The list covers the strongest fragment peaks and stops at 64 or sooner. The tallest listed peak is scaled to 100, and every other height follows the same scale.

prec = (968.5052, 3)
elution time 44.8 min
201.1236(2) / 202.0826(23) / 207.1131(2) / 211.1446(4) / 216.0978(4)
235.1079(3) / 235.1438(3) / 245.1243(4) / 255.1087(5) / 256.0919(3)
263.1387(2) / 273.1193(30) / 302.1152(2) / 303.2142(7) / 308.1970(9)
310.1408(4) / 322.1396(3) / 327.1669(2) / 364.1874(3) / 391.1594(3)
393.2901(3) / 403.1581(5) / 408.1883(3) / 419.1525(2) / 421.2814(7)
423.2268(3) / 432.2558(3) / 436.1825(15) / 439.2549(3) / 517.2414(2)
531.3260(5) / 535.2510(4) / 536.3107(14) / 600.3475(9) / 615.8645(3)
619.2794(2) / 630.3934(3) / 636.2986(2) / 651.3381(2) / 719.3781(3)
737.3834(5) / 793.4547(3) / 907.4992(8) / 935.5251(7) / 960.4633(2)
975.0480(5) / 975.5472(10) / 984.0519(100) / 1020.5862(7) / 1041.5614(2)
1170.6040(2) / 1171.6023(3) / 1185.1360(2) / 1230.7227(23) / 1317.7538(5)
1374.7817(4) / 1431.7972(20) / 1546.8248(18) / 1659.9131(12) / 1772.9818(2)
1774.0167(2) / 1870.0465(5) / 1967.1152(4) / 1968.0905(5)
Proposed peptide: NSAYVTWDPPIIDGGSPIINYVVEKR [firm]
Modifications: none | Molecular formula: C133H203N33O40 | Theoretical neutral mass: 2902.4865 Da | Intensity explained: 88% | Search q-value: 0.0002 | Measured neutral mass: 2902.494 Da | Order taken from the database: N1-S2, P17-I18, K25-R26
Fragment matches: 201.1236 is internal-VT, 202.0826 is b2, 207.1131 is internal-AY-CO, 211.1446 is internal-PI, 235.1079 is internal-AY, 235.1438 is internal-YV-CO, 245.1243 is a3, 255.1087 is b3-H2O, 256.0919 is b3-NH3, 263.1387 is internal-YV, 273.1193 is b3, 302.1152 is internal-WD, 303.2142 is y2, 308.1970 is internal-PPI, 310.1408 is internal-DPP, 322.1396 is internal-SAY, 364.1874 is internal-YVT, 408.1883 is a4, 419.1525 is b4-NH3, 421.2814 is internal-PPII, 423.2268 is internal-DPPI, 432.2558 is y3, 436.1825 is b4, 439.2549 is internal-PIID, 517.2414 is b5-H2O, 531.3260 is y4, 535.2510 is b5, 536.3107 is internal-PPIID, 615.8645 is y10++, 630.3934 is y5, 636.2986 is b6, 793.4547 is y6, 907.4992 is y7, 935.5251 is y17++, 975.0480 is y18-H2O++, 975.5472 is y18-NH3++, 984.0519 is y18++, 1020.5862 is y8, 1041.5614 is y19++, 1185.1360 is y21++, 1230.7227 is y10, 1317.7538 is y11, 1374.7817 is y12, 1431.7972 is y13, 1546.8248 is y14, 1659.9131 is y15, 1772.9818 is y16, 1870.0465 is y17

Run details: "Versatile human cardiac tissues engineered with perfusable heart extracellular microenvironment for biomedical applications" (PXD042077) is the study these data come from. The sample under study is from Sus scrofa domesticus. Recorded for this sample: material: decellularized heart extracellular matrix hydrogel. The protease here was trypsin. Fragmentation was carried out by HCD, with Q Exactive HF as the instrument.